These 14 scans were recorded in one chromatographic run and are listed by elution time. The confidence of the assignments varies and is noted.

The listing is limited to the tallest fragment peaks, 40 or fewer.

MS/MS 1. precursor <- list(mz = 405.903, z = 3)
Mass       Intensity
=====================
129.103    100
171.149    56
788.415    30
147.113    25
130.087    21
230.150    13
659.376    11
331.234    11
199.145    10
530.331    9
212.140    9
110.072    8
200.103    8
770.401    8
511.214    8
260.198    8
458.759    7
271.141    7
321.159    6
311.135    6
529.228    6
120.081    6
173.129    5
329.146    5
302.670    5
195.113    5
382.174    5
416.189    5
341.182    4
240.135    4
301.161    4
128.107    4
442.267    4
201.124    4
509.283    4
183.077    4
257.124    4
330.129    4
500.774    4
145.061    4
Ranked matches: {"VVTKEEAQAIK": "secure, 99%"}
Formula: C53H94N14O18; Explained intensity: 80%; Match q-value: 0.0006; Observed mass: 1214.687 Da
Fragment matches: 129.103 y1-H2O, 130.087 y1-NH3, 147.113 y1, 171.149 a2, 173.129 internal-VT-CO, 199.145 b2, 200.103 internal-AQ, 201.124 internal-VT, 230.150 y4 2+, 260.198 y2, 271.141 internal-AQA, 311.135 internal-EAQ-H2O, 329.146 internal-EAQ, 330.129 internal-EEA, 331.234 y3, 442.267 y4-NH3, 458.759 y8 2+, 500.774 y9-NH3 2+, 509.283 y9 2+, 530.331 y5, 659.376 y6, 770.401 y7-H2O, 788.415 y7

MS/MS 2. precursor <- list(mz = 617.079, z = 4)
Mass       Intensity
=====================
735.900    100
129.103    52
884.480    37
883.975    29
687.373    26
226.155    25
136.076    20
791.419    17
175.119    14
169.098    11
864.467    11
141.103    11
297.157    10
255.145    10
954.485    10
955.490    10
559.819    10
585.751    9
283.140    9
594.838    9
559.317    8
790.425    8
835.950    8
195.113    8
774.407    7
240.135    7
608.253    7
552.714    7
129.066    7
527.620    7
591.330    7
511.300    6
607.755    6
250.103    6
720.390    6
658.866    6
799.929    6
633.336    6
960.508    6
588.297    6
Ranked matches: {"KEDTPKPAQPGQAPRPAGGAPAAPR": "probable, 90%"}
Formula: C106H173N35O33; Explained intensity: 66%; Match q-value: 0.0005; Observed mass: 2464.287 Da
Fragment matches: 129.066 internal-AG, 141.103 internal-PA-CO, 169.098 internal-PA, 175.119 y1, 226.155 internal-PK, 240.135 b2-H2O, 255.145 y2-NH3, 283.140 internal-QPG, 297.157 internal-PAQ, 511.300 y5, 559.317 y12 2+, 559.819 y12 2+ isotope, 594.838 y13 2+, 658.866 y14 2+, 687.373 y15 2+, 735.900 y16 2+, 791.419 y17-NH3 2+, 799.929 y17 2+, 864.467 y10, 883.975 y19 2+, 884.480 y19 2+ isotope

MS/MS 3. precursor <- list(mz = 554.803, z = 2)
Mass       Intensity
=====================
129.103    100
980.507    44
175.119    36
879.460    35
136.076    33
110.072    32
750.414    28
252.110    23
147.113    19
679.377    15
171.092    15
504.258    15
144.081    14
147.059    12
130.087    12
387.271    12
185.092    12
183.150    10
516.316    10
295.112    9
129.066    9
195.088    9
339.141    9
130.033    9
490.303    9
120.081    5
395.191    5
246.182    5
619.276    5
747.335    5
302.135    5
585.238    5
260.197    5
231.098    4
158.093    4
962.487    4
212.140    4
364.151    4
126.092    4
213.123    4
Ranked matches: {"KTEAYELVR": "secure, 99%"}
Formula: C49H81N13O16; Explained intensity: 40%; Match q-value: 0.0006; Observed mass: 1107.591 Da
Fragment matches: 136.076 imm Y, 158.093 y1-NH3, 175.119 y1, 212.140 b2-H2O, 213.123 b2-NH3, 302.135 internal-TEA, 364.151 internal-EAY, 387.271 y3, 516.316 y4, 679.377 y5, 750.414 y6, 879.460 y7, 962.487 y8-H2O, 980.507 y8

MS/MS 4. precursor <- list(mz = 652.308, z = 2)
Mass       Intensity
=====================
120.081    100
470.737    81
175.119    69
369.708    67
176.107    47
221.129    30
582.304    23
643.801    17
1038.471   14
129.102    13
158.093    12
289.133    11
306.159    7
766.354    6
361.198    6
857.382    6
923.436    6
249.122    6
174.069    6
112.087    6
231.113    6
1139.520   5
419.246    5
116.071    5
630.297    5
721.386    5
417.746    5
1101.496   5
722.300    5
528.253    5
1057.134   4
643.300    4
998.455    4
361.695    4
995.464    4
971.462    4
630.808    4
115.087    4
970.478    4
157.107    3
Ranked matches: {"FTDSDRYIMR": "secure, 99%"}
Formula: C56H86N16O18S; Explained intensity: 80%; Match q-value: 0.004; Observed mass: 1302.601 Da
Fragment matches: 112.087 imm R-NH3, 120.081 imm F, 157.107 y1-H2O, 158.093 y1-NH3, 175.119 y1, 221.129 a2, 231.113 b2-H2O, 249.122 b2, 289.133 y2-NH3, 306.159 y2, 361.198 y5-NH3 2+, 369.708 y5 2+, 419.246 y3, 470.737 y7 2+, 528.253 y8 2+, 582.304 y4, 643.300 precursor-H2O 2+, 643.801 precursor-NH3 2+, 721.386 y5-NH3, 722.300 b6, 923.436 y7-NH3, 998.455 b8, 1038.471 y8-NH3, 1139.520 y9-NH3

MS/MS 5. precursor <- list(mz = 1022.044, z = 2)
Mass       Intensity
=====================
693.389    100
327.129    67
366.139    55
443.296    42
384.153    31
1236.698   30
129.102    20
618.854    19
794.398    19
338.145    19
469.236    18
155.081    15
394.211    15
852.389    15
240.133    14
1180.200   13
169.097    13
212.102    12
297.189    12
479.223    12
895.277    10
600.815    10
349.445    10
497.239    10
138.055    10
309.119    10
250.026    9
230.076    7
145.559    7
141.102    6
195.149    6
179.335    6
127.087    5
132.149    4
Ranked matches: {"GPGGDIPAAAPPAQTAEVPAKK": "probable, 90%"}
Formula: C90H147N25O29; Explained intensity: 54%; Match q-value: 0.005; Source protein: Large ribosomal subunit protein eL19y (RPL19C, P49693); Observed mass: 2042.073 Da
Fragment matches: 127.087 a2, 129.102 y1-H2O, 155.081 b2, 212.102 b3, 230.076 internal-GGD, 240.133 internal-PAA, 327.129 internal-PGGD, 366.139 b5-H2O, 384.153 b5, 394.211 internal-PPAQ, 443.296 y4, 479.223 b6-H2O, 497.239 b6, 618.854 y12 2+, 1236.698 y12

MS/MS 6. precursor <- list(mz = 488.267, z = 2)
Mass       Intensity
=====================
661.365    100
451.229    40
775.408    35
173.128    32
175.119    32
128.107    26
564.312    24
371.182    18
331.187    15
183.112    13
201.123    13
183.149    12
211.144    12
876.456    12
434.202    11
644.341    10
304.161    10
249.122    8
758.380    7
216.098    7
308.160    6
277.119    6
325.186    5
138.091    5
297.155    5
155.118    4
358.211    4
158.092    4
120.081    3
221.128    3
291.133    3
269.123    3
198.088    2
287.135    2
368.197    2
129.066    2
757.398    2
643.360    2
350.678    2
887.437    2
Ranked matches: {"VTNPLFER": "secure, 99%"}
Formula: C44H70N12O13; Explained intensity: 85%; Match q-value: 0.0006; Observed mass: 974.519 Da
Fragment matches: 120.081 imm F, 158.092 y1-NH3, 173.128 a2, 175.119 y1, 183.112 b2-H2O, 183.149 internal-PL-CO, 198.088 internal-TN-H2O, 201.123 b2, 211.144 internal-PL, 216.098 internal-TN, 249.122 internal-FE-CO, 277.119 internal-FE, 287.135 y2-NH3, 297.155 b3-H2O, 304.161 y2, 325.186 internal-NPL, 331.187 y5 2+, 358.211 internal-PLF, 434.202 y3-NH3, 451.229 y3, 564.312 y4, 643.360 y5-H2O, 644.341 y5-NH3, 661.365 y5, 757.398 y6-H2O, 758.380 y6-NH3, 775.408 y6, 876.456 y7

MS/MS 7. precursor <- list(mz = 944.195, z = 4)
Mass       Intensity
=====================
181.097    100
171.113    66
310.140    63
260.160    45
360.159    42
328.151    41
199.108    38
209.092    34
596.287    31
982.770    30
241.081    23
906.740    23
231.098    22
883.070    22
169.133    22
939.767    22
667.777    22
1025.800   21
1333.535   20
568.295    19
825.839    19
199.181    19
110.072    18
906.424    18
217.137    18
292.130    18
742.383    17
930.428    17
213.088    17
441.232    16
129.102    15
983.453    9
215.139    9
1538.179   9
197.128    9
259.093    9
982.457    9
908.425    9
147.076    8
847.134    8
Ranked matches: {"LMDVHGDYSAEDVGVKVDRPADEM[+15.9949]AVEEPTEIIGA": "uncertain, 60%"}
Observed mass: 3772.751 Da
Fragment matches: 110.072 imm H, 147.076 y2, 217.137 a2, 260.160 y3, 310.140 internal-EPT-H2O, 328.151 internal-EPT, 360.159 b3, 441.232 internal-PTEI, 568.295 a5, 596.287 b5, 908.425 b17 2+, 982.457 b27 3+, 1333.535 b12

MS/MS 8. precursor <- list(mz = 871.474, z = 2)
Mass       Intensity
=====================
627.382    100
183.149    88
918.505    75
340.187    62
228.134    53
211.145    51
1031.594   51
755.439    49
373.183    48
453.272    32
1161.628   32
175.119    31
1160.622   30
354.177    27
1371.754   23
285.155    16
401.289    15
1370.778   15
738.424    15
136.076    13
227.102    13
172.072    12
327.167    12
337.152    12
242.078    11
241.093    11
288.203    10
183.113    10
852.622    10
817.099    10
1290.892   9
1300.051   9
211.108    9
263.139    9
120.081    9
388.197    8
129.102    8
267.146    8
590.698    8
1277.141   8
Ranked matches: {"LNGSPIELYQPEILR": "secure, 99%"}
Formula: C79H128N20O24; Explained intensity: 79%; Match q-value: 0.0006; Source protein: Small ribosomal subunit protein uS9y (RPS16B, Q9M8X9); Observed mass: 1740.933 Da
Fragment matches: 136.076 imm Y, 172.072 internal-NG, 175.119 y1, 183.149 internal-PI-CO, 211.108 b2-NH3, 211.145 internal-PI, 227.102 internal-PE, 228.134 b2, 267.146 b3-H2O, 285.155 b3, 288.203 y2, 340.187 internal-PIE, 354.177 b4-H2O, 401.289 y3, 453.272 internal-PIEL, 627.382 y5, 738.424 y6-NH3, 755.439 y6, 918.505 y7, 1031.594 y8, 1160.622 y9, 1161.628 y9 isotope, 1370.778 y11

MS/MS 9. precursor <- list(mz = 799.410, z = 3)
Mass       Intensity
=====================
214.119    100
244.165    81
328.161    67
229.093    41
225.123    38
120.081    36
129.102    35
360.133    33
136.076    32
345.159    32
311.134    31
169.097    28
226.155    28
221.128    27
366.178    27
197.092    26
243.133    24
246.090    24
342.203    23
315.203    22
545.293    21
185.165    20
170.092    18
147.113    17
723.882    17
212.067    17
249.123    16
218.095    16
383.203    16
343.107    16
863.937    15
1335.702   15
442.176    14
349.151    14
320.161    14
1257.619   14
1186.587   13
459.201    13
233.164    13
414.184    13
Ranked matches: {"VNNMVLFDQGTYDKLLTEAPK": "probable, 90%"}
Formula: C107H170N26O34S; Explained intensity: 67%; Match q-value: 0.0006; Observed mass: 2395.208 Da
Fragment matches: 120.081 imm F, 129.102 y1-H2O, 136.076 imm Y, 147.113 y1, 169.097 internal-AP, 197.092 b2-NH3, 214.119 b2, 218.095 internal-NM-CO, 226.155 y2-H2O, 229.093 internal-NN, 244.165 y2, 246.090 internal-NM, 311.134 b3-NH3, 315.203 y3, 328.161 b3, 345.159 internal-NMV, 360.133 internal-NNM, 442.176 b4-NH3, 459.201 b4, 545.293 y5, 723.882 y13-NH3 2+

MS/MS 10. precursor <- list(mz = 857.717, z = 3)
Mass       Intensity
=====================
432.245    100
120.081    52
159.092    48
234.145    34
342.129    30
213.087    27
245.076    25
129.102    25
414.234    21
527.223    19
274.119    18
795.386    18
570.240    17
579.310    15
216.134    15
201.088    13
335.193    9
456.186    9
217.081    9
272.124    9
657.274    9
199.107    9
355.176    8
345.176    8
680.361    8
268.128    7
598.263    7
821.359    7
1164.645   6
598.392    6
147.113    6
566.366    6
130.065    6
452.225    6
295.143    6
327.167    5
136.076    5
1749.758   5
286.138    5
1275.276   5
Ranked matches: {"VSWAEAASPDELDEEFDTFPTSK": "probable, 90%"}
Formula: C114H163N25O43; Explained intensity: 75%; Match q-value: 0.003; Source protein: FT-interacting protein 1 (FTIP1, Q9FL59); Observed mass: 2570.129 Da
Fragment matches: 120.081 imm F, 129.102 y1-H2O, 147.113 y1, 199.107 internal-PT, 201.088 internal-AE, 213.087 internal-PD, 216.134 y2-H2O, 217.081 internal-DT, 234.145 y2, 245.076 internal-DE, 268.128 internal-PTS-H2O, 272.124 internal-AEA, 274.119 internal-SW, 286.138 internal-PTS, 327.167 internal-AASP, 335.193 y3, 342.129 internal-PDE, 355.176 b3-H2O, 414.234 y4-H2O, 432.245 y4, 570.240 internal-PDELD, 579.310 y5, 680.361 y6, 795.386 y7

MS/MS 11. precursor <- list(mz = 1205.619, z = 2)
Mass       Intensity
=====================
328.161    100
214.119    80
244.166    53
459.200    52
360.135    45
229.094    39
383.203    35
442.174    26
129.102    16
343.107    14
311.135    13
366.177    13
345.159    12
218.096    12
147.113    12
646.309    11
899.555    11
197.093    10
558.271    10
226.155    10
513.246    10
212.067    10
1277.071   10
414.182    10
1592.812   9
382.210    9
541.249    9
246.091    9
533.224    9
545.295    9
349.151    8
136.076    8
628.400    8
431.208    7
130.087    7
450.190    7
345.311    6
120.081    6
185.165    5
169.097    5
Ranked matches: {"VNNMVLFDQATYDKLLTEAPK": "probable, 90%"}
Formula: C108H172N26O34S; Explained intensity: 78%; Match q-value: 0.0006; Observed mass: 2409.223 Da
Fragment matches: 120.081 imm F, 129.102 y1-H2O, 130.087 y1-NH3, 136.076 imm Y, 147.113 y1, 169.097 internal-AP, 197.093 b2-NH3, 214.119 b2, 218.096 internal-NM-CO, 226.155 y2-H2O, 229.094 internal-NN, 244.166 y2, 246.091 internal-NM, 311.135 b3-NH3, 328.161 b3, 345.159 internal-NMV, 360.135 internal-NNM, 431.208 a4, 442.174 b4-NH3, 459.200 b4, 541.249 b5-NH3, 545.295 y5, 558.271 b5, 899.555 y8, 1592.812 y14

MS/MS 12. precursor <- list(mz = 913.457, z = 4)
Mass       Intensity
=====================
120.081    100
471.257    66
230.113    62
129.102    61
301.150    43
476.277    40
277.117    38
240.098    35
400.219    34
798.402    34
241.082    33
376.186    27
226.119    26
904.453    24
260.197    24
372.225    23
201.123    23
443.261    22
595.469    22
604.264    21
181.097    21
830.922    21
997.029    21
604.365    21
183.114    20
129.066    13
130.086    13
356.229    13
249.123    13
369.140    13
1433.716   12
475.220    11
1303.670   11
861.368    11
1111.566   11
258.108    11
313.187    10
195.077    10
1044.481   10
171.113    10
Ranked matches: {"DKGVAPTEFEEQVTQALFDLENTNQELKSELK": "probable, 90%"}
Formula: C159H252N40O58; Explained intensity: 83%; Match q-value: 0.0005; Source protein: Small ribosomal subunit protein eS7y (RPS7B, Q9M885); Observed mass: 3649.799 Da
Fragment matches: 120.081 imm F, 129.102 y1-H2O, 130.086 y1-NH3, 171.113 internal-VA, 183.114 internal-VT-H2O, 201.123 internal-VT, 226.119 b2-H2O, 230.113 internal-TQ, 240.098 internal-EQ-H2O, 249.123 internal-EF-CO, 258.108 internal-EQ, 260.197 y2, 277.117 internal-EF, 301.150 b3, 313.187 internal-QAL, 356.229 internal-KGVA, 372.225 a4, 376.186 internal-LFD, 400.219 b4, 443.261 a5, 471.257 b5, 475.220 internal-PTEF, 476.277 y4, 604.264 internal-PTEFE, 604.365 y5, 798.402 b8, 830.922 y14 2+, 904.453 y15 2+, 1303.670 y11

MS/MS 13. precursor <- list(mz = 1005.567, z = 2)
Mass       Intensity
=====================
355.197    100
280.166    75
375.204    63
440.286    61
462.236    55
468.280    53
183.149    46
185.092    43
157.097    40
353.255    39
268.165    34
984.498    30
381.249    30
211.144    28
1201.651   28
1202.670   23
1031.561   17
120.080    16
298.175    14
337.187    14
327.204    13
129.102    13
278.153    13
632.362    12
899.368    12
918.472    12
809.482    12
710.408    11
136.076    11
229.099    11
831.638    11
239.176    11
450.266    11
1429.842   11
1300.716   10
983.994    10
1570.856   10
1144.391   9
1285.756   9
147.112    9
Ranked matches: {"SPIGILEVGILSAQGLSPMK": "secure, 99%"}
Formula: C90H156N22O27S; Explained intensity: 79%; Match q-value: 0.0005; Source protein: FT-interacting protein 1 (FTIP1, Q9FL59); Observed mass: 2009.119 Da
Fragment matches: 129.102 y1-H2O, 147.112 y1, 157.097 a2, 183.149 internal-PI-CO, 185.092 b2, 211.144 internal-PI, 229.099 internal-PM, 268.165 internal-PIG, 278.153 y2, 280.166 b3-H2O, 298.175 b3, 327.204 a4, 337.187 b4-H2O, 355.197 b4, 375.204 y3, 381.249 internal-PIGI, 440.286 a5, 450.266 b5-H2O, 462.236 y4, 468.280 b5, 710.408 b7, 809.482 b8, 918.472 y9, 1031.561 y10, 1201.651 y12, 1300.716 y13

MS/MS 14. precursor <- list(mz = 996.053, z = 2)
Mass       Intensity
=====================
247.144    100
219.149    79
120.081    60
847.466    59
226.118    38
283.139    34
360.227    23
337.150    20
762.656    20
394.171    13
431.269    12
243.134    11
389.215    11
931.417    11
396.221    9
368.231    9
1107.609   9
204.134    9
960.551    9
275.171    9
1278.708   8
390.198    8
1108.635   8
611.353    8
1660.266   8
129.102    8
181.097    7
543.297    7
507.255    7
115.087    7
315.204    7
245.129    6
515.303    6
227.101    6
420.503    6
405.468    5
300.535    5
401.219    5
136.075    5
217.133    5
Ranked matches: {"FVIEPQGLFLPTFLNAGK": "probable, 90%"}
Formula: C97H147N21O24; Explained intensity: 70%; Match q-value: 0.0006; Source protein: 12S seed storage protein CRB (CRB, P15456); Observed mass: 1990.091 Da
Fragment matches: 120.081 imm F, 129.102 y1-H2O, 204.134 y2, 219.149 a2, 226.118 internal-PQ, 227.101 internal-EP, 243.134 internal-IE, 247.144 b2, 275.171 y3, 283.139 internal-PQG, 360.227 b3, 389.215 y4, 396.221 internal-PQGL, 847.466 y8, 960.551 y9, 1107.609 y10

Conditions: Sample from Arabidopsis thaliana. The study examines how abscisic acid signalling regulates mRNA translation efficiency in Arabidopsis through the RNA-binding proteins GRP7 and GRP8. In this proteomics part, FLAG-tagged ribosomal protein eL18 was immunoprecipitated from transgenic seedlings to identify ribosome-associated proteins, with wild-type Col-0 seedlings as the negative control. Conditions of this sample: material: seedlings, 3 days old; strain: Col-0; genotype: pACTIN2::FLAG-eL18y transgenic; extract: anti-FLAG immunoprecipitate; method: in-gel digest, nanoLC-MS/MS Q Exactive. Protease for the digest: trypsin. The peptide ions were fragmented by HCD.